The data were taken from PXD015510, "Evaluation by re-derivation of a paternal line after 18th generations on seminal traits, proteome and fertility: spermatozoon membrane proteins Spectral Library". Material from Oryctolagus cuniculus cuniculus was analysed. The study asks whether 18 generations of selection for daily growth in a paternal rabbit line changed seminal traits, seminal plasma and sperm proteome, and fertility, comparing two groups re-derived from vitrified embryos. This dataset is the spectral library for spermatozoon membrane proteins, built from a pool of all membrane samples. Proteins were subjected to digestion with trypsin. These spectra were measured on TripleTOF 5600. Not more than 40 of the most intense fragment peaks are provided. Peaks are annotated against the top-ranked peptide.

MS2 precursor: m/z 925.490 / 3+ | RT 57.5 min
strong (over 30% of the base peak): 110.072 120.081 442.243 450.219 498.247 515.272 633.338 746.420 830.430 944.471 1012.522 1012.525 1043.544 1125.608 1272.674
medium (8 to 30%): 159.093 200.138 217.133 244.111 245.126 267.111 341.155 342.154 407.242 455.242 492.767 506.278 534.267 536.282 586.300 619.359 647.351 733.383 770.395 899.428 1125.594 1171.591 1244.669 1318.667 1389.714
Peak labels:
mz,ion
515.272,y4
733.383,y6
830.430,y7
944.471,y8
1043.544,y9
1171.591,y10
1318.667,y11
1389.714,y12
534.267,b5
647.351,b6
746.420,b7
442.243,b8^2
1012.522,b9
1125.608,b10
1272.674,b11
498.247,y4-NH3
619.359,a6
217.133,int. PF-CO
245.126,int. PF
267.111,int. EH
407.242,int. HGLV
633.338,int. PEHGLV
110.072,imm(H)
120.081,imm(F)
159.093,imm(W)
Assignment: IPEHGLVHELFIAFQVNPFAPGWR
Assignment confidence: 99%
Alternative assignments: none
Elemental formula: C134H192N34O31; Calculated monoisotopic mass: 2773.4493 Da; Share of listed intensity explained: 75%; Cleavages seen: 15 of 23; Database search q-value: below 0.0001; Species: Oryctolagus cuniculus; Observed mass: 2773.448 Da; Order not shown by the fragments: I1-G5, F19-A20, P21-R24